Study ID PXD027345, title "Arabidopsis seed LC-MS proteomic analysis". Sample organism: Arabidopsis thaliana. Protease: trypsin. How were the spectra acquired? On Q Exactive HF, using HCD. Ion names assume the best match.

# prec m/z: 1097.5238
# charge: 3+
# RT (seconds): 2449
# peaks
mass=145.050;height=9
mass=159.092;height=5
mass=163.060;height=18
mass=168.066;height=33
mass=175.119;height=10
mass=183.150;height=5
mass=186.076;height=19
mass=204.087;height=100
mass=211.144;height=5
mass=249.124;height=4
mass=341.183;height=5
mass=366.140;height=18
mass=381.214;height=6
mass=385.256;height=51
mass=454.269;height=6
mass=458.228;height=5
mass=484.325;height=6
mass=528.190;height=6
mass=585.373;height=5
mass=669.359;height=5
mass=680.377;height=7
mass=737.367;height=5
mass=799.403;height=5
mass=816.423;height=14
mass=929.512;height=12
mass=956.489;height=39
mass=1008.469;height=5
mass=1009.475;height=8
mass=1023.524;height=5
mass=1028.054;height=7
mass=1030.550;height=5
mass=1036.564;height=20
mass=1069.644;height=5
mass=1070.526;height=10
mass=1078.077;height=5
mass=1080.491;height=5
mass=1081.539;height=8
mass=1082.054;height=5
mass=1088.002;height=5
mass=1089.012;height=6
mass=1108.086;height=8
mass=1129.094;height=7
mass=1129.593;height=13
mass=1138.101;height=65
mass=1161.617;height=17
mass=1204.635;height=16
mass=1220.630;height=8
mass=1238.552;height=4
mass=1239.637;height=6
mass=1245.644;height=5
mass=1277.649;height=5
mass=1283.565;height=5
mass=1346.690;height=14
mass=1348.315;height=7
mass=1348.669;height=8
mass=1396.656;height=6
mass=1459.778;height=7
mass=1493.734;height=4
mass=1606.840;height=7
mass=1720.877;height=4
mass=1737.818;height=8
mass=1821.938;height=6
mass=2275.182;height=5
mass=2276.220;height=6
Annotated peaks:
- 175.119: y1 +R
- 385.256: y3 +PL
- 484.325: y4 +V
- 585.373: y5 +T
- 211.144: b2 +IP
- 454.269: b5 +SGV
- 669.359: b7 +TN
- 816.423: b8 +F
- 929.512: b9 +I
- 1030.550: b10 +T
- 1245.644: b12 +NT
- 799.403: b8-NH3
- 183.150: a2
- 168.066: ox HexNAc-2H2O
- 186.076: ox HexNAc-H2O
- 204.087: ox HexNAc
- 366.140: ox HexHexNAc
- 528.190: ox Hex2HexNAc
- 1036.564: Y0^2
- 1138.101: Y1^2
- 1239.637: Y2^2
- 2275.182: Y1
- 341.183: internal-PSGV
Putative IDs:
  IPSGVTNFITNTN(HexNAc2Hex5)QTVPLR via the M+2 peak [fairly confident, 90%]
Mods: an N-glycan of composition HexNAc2Hex5 on N13; Molecular formula: C137H226N28O64; Calculated monoisotopic mass: 3287.5291 Da; Share of listed intensity explained: 55%; Cleavages seen: 11 of 18; Order not fixed by the main ion series: I1-P2, S3-V5, T6-N7, N11-T12, N13-Q14, P17-L18